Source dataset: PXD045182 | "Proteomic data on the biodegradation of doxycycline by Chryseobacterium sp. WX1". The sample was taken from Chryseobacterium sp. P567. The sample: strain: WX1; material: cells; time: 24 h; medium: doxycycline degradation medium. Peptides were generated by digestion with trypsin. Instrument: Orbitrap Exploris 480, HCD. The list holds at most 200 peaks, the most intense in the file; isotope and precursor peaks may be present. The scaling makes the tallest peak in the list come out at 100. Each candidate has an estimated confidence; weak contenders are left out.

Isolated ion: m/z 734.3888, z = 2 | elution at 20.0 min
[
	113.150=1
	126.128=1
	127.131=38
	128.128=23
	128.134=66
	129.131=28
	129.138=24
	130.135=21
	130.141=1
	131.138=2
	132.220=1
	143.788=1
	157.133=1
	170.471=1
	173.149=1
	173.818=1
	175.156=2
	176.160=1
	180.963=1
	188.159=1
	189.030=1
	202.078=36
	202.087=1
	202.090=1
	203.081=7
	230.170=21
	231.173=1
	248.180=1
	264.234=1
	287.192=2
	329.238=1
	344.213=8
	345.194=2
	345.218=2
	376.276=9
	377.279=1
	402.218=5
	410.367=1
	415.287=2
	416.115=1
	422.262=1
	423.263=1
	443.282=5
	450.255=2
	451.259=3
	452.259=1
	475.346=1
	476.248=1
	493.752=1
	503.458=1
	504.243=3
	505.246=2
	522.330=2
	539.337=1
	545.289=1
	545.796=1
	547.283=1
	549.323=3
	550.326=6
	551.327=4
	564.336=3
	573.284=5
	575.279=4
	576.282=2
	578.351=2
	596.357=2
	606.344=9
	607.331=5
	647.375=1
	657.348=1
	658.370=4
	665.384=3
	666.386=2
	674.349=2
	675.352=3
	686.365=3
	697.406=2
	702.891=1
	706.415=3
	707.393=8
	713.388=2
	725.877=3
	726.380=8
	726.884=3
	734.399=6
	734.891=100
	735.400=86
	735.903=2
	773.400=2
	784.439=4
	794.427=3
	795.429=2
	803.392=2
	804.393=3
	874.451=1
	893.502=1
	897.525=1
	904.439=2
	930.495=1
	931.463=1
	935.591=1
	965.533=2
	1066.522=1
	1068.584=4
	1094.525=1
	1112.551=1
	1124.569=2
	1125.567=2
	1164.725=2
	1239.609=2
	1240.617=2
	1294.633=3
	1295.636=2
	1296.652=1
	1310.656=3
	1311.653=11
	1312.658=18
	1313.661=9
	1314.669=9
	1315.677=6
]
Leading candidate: [TMT6plex]-NC[Carbamidomethyl]AVETGMK[TMT6plex] 0.99
PTMs: a TMT 6/10/11-plex tag on the N-terminus, carbamidomethylation on C2 and a TMT 6/10/11-plex tag on K9 | Molecular formula: C55[13C]8H108N14[15N]2O19S2 | Calculated mass: 1466.7627 Da | Precursor error: +0.2 ppm | Matched intensity: 38% | Bonds covered: 7 of 8 | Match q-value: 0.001 | Neutral mass: 1466.763 Da | Peptide ends: one end was not made by the enzyme
Fragment matches:
mz,ion
126.128,tag reporter
127.131,tag reporter
128.128,tag reporter
128.134,tag reporter
129.131,tag reporter
129.138,tag reporter
130.135,tag reporter
130.141,tag reporter
131.138,tag reporter
230.170,whole tag
231.173,whole tag iso1
344.213,b1
345.218,b1 iso1
376.276,y1
377.279,y1 iso1
476.248,a2
504.243,b2
505.246,b2 iso1
547.283,a3
564.336,y3
575.279,b3
576.282,b3 iso1
647.375,y4-H2O
665.384,y4
666.386,y4 iso1
674.349,b4
725.877,prec-NH3^2
794.427,y5
795.429,y5 iso1
803.392,b5
893.502,y6
904.439,b6
1124.569,y8
1125.567,y8 iso1